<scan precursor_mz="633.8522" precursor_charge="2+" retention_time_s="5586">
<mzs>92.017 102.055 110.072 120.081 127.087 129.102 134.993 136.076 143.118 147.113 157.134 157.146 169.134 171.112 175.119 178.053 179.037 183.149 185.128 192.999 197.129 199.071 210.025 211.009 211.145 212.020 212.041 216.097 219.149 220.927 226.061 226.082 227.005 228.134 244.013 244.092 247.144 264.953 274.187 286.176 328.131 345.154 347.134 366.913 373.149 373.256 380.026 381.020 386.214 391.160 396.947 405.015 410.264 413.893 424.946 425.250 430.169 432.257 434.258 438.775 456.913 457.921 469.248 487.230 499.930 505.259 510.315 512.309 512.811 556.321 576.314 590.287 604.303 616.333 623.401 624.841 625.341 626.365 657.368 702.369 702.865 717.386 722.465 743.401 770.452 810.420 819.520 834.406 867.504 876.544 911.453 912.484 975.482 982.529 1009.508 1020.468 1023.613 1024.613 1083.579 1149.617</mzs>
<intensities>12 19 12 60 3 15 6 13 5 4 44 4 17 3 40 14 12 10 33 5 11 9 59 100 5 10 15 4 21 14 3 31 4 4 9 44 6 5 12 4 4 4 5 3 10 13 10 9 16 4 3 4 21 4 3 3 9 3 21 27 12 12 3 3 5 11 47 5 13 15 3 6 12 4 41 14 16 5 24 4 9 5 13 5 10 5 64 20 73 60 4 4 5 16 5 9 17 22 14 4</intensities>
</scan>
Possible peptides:
* ENFGPVLHVVR (confident, 99%)
Mods: none
Formula: C58H91N17O15
Backbone bonds with an ion: 9 of 10
Stretches of unproven order: E1-N2
Assignments: 102.055 is a(1) | 110.072 is immonium H | 120.081 is immonium F | 175.119 is y(1) | 216.097 is a(2) | 226.082 is b(2)-H2O | 244.092 is b(2) | 274.187 is y(2) | 373.149 is b(3)-H2O | 373.256 is y(3) | 391.160 is b(3) | 410.264 is y(7)++ | 430.169 is b(4)-H2O | 438.775 is y(8)++ | 510.315 is y(4) | 512.309 is y(9)++ | 623.401 is y(5) | 624.841 is precursor-H2O++ | 625.341 is precursor-NH3++ | 722.465 is y(6) | 819.520 is y(7) | 876.544 is y(8) | 1023.613 is y(9) | 1024.613 is y(9) 13C
Likely interfering peptide: ALTDPLTGLPNR, 2+, precursor 634.35. Ions: 185.128 is b(2) | 286.176 is b(3) | 386.214 is y(3) | 556.321 is y(5) | 657.368 is y(6) | 770.452 is y(7) | 867.504 is y(8) | 982.529 is y(9) | 1083.579 is y(10)

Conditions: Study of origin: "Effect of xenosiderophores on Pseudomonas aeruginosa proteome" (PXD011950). Taxon: Pseudomonas aeruginosa PAO1. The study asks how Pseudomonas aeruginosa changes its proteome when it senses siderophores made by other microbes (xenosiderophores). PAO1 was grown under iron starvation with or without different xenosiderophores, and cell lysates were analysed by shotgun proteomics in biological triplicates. Sample conditions: strain: PAO1; material: cell lysate; medium: iron-starvation medium. Proteins were cut into peptides with trypsin. The instrument used was Q Exactive.